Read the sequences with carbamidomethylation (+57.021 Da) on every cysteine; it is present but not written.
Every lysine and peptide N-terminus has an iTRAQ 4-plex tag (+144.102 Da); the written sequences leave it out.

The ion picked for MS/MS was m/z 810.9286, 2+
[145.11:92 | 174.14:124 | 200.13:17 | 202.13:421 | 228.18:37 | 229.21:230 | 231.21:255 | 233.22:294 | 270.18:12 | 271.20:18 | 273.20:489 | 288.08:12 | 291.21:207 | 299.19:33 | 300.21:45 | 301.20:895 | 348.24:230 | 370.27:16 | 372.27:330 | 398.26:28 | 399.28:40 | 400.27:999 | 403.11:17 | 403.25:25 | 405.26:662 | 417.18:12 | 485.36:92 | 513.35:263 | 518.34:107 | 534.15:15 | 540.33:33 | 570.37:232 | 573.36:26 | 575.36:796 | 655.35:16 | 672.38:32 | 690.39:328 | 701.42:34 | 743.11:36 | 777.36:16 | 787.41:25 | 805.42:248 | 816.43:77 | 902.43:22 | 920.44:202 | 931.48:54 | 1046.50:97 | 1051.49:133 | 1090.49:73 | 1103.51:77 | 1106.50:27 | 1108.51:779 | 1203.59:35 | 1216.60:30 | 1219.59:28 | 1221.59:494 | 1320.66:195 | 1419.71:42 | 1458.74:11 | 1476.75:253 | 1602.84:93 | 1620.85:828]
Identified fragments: y1 +K = 291.21, y2 +G = 348.24, y3 +G = 405.26, y4 +I = 518.34, y5 +G = 575.36, y6 +D = 690.39, y7 +D = 805.42, y8 +D = 920.44, y9 +M = 1051.49, y10 +G = 1108.51, y11 +L = 1221.59, y12 +V = 1320.66, b1 +G = 202.13, b2 +V = 301.20, b3 +V = 400.27, b4 +L = 513.35, b5 +G = 570.37, b6 +M = 701.42, b7 +D = 816.43, b8 +D = 931.48, b9 +D = 1046.50, b10 +G = 1103.51, b11 +I = 1216.60, y6-H2O = 672.38, y7-H2O = 787.41, y8-H2O = 902.43, y10-H2O = 1090.49, y11-H2O = 1203.59, a1 = 174.14, a2 = 273.20, a3 = 372.27, a4 = 485.36, prec = 1620.85, VLG internal = 270.18, DDG internal = 288.08, DDDG internal = 403.11, LGMD internal = 417.18, whole tag = 145.11
Candidate peptides: {"GVVLGMDDDGIGGK": "near certain, 99%"}
Modifications: only the fixed ones
Calculated mass: 1619.8432 Da
Precursor mass error: -0.4 ppm
Explained intensity: 86%
Bonds covered: 13 of 13
Measured neutral mass: 1619.843 Da
Residues whose order the peaks leave open: none

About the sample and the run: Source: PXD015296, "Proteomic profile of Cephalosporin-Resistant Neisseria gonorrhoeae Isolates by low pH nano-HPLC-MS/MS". The sample analysed here came from Neisseria gonorrhoeae. Experimental condition: material: cells; medium: GC agar; time: 20 h growth; extract: whole-cell lysate, tryptic peptides; itraq channels: reference strain ATCC 49226 (114) and three cephalosporin-resistant clinical isolates (115, 116, 117). Protein cleavage by trypsin. Measured on Q Exactive.